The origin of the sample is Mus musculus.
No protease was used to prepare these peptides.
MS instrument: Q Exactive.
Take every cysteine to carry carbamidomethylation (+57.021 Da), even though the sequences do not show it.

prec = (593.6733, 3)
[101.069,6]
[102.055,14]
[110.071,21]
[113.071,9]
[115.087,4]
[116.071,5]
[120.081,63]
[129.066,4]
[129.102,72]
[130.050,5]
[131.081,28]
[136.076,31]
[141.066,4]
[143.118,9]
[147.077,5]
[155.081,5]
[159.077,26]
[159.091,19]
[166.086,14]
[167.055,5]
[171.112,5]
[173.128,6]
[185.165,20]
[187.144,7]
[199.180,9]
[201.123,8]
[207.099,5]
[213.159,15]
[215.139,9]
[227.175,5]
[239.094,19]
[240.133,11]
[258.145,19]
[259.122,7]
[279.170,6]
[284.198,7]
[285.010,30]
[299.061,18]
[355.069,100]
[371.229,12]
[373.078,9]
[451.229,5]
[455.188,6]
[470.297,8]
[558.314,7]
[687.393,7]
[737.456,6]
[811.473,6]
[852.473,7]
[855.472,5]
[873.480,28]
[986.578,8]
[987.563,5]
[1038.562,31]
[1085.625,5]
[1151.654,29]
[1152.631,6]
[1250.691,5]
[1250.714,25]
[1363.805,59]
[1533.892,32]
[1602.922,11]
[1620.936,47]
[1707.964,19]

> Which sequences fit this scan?
1) ASSGIIVIWDKKTTIF, secure

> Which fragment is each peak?
immonium F 120.08
a2 131.08
b2-H2O 141.07
GI-CO internal 143.12
b2 159.08
immonium W 159.09
y1 166.09
GI internal 171.11
IV-CO internal 185.17
TI-CO internal 187.14
II-CO internal 199.18
IV internal 213.16
TI internal 215.14
II internal 227.18
SGI-H2O internal 240.13
SGI internal 258.15
y2 279.17
GII internal 284.20
SGII internal 371.23
y6 737.46
y8 1038.56
y9 1151.65
b11-H2O 1152.63
y10 1250.71
y11 1363.81
y13 1533.89
y14-H2O 1602.92
y14 1620.94
y15 1707.96

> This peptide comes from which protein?
Mucin-2 (Muc2, Q80Z19), residues 960 to 975.

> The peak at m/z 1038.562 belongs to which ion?
You are looking at y8 at m/z 1038.562, which corresponds to the last 8 residues (WDKKTTIF), charge 1+.

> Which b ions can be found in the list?
b2.

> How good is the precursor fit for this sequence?
Error in ppm: +0.1 (calculated m/z 593.6732).